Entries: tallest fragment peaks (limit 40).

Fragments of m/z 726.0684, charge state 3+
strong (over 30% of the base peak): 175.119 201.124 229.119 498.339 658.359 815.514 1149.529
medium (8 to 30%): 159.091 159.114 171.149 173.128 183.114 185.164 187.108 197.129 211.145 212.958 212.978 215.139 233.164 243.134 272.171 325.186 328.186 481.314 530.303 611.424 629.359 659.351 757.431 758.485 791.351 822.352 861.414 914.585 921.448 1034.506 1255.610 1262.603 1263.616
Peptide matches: {"DIVTESNKFDLVGFIPLLR": "very high, 99%"}
Mods: none
Calculated monoisotopic mass: 2175.1940 Da
Error: -4.9 ppm
From protein: Protein VAC14 homolog (VAC14, A2VE70)
Residues: 163-181
Precursor neutral mass: 2175.183 Da
Residues the ladder does not order: D1-I2, T4-F9, P16-L18
Matched peaks: {"815.514": "y7", "201.124": "a2", "498.339": "y4", "175.119": "y1", "1149.529": "b10", "229.119": "b2", "758.485": "y6", "328.186": "b3", "914.585": "y8", "1263.616": "b11 M+1", "611.424": "y5", "211.145": "internal IP", "1034.506": "b9", "1262.603": "b11", "481.314": "y4-NH3"}

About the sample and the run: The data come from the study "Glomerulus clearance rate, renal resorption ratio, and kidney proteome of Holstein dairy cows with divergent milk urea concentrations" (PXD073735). The biological material was derived from Bos taurus. Experimental condition: strain: German Holstein; material: kidney cortex and medulla; medium: total mixed ration, 15% crude protein. The protein sample was treated with trypsin for digestion. Instrument | Q Exactive HF.